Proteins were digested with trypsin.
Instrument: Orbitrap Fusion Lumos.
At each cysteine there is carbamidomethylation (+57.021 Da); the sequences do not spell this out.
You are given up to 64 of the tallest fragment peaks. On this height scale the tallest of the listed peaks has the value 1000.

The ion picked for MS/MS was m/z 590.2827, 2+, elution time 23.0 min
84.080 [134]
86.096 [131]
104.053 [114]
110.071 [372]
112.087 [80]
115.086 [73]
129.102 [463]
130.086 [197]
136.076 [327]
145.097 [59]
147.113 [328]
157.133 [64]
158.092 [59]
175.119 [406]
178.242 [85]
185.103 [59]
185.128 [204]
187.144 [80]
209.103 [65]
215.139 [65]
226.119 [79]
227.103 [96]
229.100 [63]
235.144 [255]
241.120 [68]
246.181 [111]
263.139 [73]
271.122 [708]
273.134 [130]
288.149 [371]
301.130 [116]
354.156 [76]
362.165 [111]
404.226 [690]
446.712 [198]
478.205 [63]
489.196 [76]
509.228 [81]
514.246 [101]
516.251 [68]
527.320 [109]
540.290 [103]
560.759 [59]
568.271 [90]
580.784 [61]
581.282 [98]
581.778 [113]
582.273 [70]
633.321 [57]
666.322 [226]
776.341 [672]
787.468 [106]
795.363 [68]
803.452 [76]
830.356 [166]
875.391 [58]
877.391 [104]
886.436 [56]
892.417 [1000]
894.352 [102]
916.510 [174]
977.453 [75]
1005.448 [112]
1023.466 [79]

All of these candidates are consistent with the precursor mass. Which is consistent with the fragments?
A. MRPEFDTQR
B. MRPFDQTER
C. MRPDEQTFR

A, MRPEFDTQR.

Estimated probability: 0.99
Assignments: {"y7": 892.417, "b2-NH3": 271.122, "y3": 404.226, "b6": 776.341, "y1": 175.119, "b2": 288.149, "y5": 666.322, "y7++": 446.712, "imm(M)": 104.053, "precursor-H2O++ iso1": 581.778, "b8": 1005.448, "b7": 877.391, "b4": 514.246, "precursor-H2O++": 581.282, "int PE": 227.103, "imm(R-NH3)": 112.087, "int PEFD": 489.196, "a8": 977.453, "y8-NH3++": 516.251, "y6": 795.363, "y1-NH3": 158.092, "y7-NH3": 875.391}